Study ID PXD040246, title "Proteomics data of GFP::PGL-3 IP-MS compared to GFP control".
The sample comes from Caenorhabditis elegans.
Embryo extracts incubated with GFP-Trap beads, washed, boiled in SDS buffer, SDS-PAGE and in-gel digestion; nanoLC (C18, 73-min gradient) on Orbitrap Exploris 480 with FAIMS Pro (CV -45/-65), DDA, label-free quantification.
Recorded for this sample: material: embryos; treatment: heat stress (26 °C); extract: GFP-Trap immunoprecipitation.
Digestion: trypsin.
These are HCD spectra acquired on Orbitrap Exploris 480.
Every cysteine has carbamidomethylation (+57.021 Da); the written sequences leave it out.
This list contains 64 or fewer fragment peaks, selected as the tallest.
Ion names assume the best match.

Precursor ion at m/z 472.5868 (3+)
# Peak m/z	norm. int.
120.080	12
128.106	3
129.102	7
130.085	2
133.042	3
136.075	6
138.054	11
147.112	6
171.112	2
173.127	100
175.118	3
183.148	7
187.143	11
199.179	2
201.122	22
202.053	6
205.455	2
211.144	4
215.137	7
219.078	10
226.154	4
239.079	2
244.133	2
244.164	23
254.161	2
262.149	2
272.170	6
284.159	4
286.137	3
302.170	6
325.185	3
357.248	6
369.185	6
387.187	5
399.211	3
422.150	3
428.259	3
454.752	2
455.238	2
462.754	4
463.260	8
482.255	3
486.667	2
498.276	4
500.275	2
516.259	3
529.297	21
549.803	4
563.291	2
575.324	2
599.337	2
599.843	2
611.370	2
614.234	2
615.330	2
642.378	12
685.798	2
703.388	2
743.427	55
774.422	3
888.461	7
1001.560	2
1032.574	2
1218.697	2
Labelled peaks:
136.08 → imm. Y
175.12 → y1
219.08 → b2
262.15 → y2
399.21 → y3
498.28 → y4
549.80 → y9(2+)
599.34 → y10(2+)
599.84 → y10(2+) iso1
611.37 → y5
774.42 → y6
888.46 → y7
1001.56 → y8
Rank 1: AM(ox)VPLNYLVHSR
Confidence: 0.90
Alternative assignments: none in contention
Formula: C63H102N18O17S | Mass error: -0.4 ppm | Share of listed intensity explained: 11% | Bond coverage: 10 of 11 | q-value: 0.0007 | Source protein: N-alpha-acetyltransferase 20 (natb-1, Q965S3) | Residues: 159-170 | Protein's organism: Caenorhabditis elegans